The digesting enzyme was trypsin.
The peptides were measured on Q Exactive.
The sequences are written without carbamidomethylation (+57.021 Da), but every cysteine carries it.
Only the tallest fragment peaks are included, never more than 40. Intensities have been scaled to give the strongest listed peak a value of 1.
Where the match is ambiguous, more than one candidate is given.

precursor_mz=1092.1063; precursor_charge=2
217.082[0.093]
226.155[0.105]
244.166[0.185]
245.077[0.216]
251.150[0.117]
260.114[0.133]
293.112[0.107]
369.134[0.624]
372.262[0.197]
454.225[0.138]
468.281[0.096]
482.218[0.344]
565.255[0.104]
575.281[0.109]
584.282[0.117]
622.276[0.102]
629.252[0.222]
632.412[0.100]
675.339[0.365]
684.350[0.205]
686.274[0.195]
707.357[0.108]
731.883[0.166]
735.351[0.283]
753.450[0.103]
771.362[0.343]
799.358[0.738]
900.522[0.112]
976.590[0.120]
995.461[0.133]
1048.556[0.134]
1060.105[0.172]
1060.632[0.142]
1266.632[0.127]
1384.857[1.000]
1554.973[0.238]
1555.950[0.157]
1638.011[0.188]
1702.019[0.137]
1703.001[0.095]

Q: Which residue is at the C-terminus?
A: It is lysine (K).

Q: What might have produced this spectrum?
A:
1. ACHLM(+15.99)GLPVTAVTLAFLKPK	secure, 99%

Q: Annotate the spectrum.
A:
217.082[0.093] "none"
226.155[0.105] "y_2-H2O"
244.166[0.185] "y_2"
245.077[0.216] "none"
251.150[0.117] "HL internal"
260.114[0.133] "none"
293.112[0.107] "none"
369.134[0.624] "b_3"
372.262[0.197] "y_3"
454.225[0.138] "a_4"
468.281[0.096] "PVTAV internal"
482.218[0.344] "b_4"
565.255[0.104] "b_5-CH4SO"
575.281[0.109] "b_11-H2O++"
584.282[0.117] "b_11++"
622.276[0.102] "b_6-CH4SO"
629.252[0.222] "b_5"
632.412[0.100] "y_5"
675.339[0.365] "b_13-H2O++"
684.350[0.205] "b_13++"
686.274[0.195] "b_6"
707.357[0.108] "none"
731.883[0.166] "b_14-H2O++"
735.351[0.283] "none"
753.450[0.103] "none"
771.362[0.343] "a_7"
799.358[0.738] "b_7"
900.522[0.112] "none"
976.590[0.120] "none"
995.461[0.133] "none"
1048.556[0.134] "none"
1060.105[0.172] "precursor-CH4SO++"
1060.632[0.142] "none"
1266.632[0.127] "b_12"
1384.857[1.000] "y_13"
1554.973[0.238] "y_15"
1555.950[0.157] "none"
1638.011[0.188] "none"
1702.019[0.137] "y_16"
1703.001[0.095] "none"

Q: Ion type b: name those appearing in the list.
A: b3, b4, b5, b6, b7, b11, b12 and b13.

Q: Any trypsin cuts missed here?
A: The peptide contains none.

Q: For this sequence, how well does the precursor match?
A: With a calculated m/z of 1092.1076, the error comes to -1.2 ppm.